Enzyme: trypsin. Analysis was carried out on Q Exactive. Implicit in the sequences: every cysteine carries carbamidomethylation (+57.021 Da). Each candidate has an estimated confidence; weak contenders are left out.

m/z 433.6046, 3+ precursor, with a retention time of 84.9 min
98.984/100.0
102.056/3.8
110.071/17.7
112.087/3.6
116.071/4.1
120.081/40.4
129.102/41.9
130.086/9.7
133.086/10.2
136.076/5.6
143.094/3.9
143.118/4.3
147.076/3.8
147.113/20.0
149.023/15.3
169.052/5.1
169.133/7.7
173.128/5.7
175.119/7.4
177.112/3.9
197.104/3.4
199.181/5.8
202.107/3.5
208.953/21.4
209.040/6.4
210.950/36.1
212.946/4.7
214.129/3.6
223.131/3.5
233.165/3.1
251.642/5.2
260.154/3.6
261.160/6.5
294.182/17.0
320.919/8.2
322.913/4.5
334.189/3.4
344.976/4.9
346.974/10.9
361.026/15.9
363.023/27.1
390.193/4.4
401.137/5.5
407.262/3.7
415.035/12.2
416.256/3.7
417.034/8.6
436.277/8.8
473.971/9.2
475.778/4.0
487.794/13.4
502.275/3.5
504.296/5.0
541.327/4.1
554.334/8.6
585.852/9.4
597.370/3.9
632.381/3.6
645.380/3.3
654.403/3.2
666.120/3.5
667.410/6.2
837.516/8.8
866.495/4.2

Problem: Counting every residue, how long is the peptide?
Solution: It has 11 residues.

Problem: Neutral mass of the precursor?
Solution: Neutral mass = 3 × (m/z − 1.00728) = 1297.792 Da.

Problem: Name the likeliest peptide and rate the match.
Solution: KPVHGLIFLFK 99%

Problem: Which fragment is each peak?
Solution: 129.102: y1-H2O, 120.081: immonium F, 147.113: y1, 110.071: immonium H, 294.182: y2, 487.794: y8++, 130.086: y1-NH3, 585.852: y10++, 837.516: y7, 554.334: y4, 667.410: y5, 251.642: b5-NH3++, 407.262: y3, 632.381: b6, 260.154: b5++, 223.131: b4-NH3++, 502.275: b5-NH3

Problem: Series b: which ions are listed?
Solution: b5 and b6.

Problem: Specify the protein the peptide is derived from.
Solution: Ubiquitin carboxyl-terminal hydrolase isozyme L5 (Uchl5, Q9WUP7), residues 47 to 57.

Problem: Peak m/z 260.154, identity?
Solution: What appears at m/z 260.154 is b5++, namely the first 5 residues (KPVHG), charge 2+.

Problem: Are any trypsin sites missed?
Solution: None were missed.